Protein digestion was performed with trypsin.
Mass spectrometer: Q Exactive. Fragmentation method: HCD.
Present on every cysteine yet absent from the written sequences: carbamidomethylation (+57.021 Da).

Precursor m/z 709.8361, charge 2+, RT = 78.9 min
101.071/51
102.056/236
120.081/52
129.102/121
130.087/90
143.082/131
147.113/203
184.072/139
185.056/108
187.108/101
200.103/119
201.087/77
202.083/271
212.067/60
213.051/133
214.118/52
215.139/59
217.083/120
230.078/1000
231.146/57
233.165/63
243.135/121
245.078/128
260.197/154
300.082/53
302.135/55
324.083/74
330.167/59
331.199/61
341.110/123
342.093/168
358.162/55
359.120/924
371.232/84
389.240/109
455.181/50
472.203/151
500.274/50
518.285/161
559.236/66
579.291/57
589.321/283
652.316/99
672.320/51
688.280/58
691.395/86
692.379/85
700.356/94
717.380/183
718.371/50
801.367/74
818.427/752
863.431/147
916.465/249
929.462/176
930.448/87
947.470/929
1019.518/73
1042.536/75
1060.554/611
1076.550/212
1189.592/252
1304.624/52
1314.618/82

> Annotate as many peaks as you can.
147.113 is y1 +K | 260.197 is y2 +L | 389.240 is y3 +E | 518.285 is y4 +E | 589.321 is y5 +A | 717.380 is y6 +Q | 818.427 is y7 +T | 947.470 is y8 +E | 1060.554 is y9 +L | 1189.592 is y10 +E | 1304.624 is y11 +D | 230.078 is b2 +ND | 359.120 is b3 +E | 472.203 is b4 +L | 129.102 is y1-H2O | 130.087 is y1-NH3 | 371.232 is y3-H2O | 500.274 is y4-H2O | 700.356 is y6-NH3 | 929.462 is y8-H2O | 930.448 is y8-NH3 | 1042.536 is y9-H2O | 212.067 is b2-H2O | 213.051 is b2-NH3 | 341.110 is b3-H2O | 342.093 is b3-NH3 | 455.181 is b4-NH3 | 202.083 is a2 | 200.103 is QA internal | 201.087 is AE internal | 215.139 is EL-CO internal | 217.083 is DE-CO internal | 243.135 is EL internal | 245.078 is DE internal | 358.162 is DEL internal | 101.071 is Imm-Q | 102.056 is Imm-E

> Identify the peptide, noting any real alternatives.
NDELETQAEELK
Confidence: secure

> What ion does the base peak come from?
The annotation at m/z 230.078 is b2, which stands for the first 2 residues (ND), charge 1+.

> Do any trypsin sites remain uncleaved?
No missed cleavages.